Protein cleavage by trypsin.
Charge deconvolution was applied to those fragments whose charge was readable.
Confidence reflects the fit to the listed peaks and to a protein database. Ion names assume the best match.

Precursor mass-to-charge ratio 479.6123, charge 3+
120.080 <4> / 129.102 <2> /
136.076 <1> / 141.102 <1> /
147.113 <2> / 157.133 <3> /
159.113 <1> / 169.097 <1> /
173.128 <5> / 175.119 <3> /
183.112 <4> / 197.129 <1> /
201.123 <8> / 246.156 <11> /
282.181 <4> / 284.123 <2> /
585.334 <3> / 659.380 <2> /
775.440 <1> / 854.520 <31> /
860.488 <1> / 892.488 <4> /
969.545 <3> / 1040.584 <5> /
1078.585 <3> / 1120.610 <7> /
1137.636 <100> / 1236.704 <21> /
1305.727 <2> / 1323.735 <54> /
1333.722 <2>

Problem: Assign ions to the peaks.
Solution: {"175.119": "y1", "246.156": "y2", "585.334": "y5", "854.520": "y7", "969.545": "y8", "1040.584": "y9", "1137.636": "y10", "1236.704": "y11", "1323.735": "y12", "201.123": "b2", "1120.610": "y10-NH3", "1305.727": "y12-H2O", "183.112": "b2-H2O", "282.181": "b3-H2O", "173.128": "a2", "141.102": "internal-PA-CO", "169.097": "internal-PA", "197.129": "internal-VP", "284.123": "internal-PAD"}

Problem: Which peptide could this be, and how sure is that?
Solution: ISVPADLRPLEAR
Reliability: 0.99

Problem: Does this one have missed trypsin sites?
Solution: None present.

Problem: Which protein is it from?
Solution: DExH-box ATP-dependent RNA helicase DExH10-like (LOC107799000, A0AC58SG99, Nicotiana tabacum), residues 700 to 712.

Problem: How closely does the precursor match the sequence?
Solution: The mass error is +0.2 ppm, as the calculated m/z is 479.6122.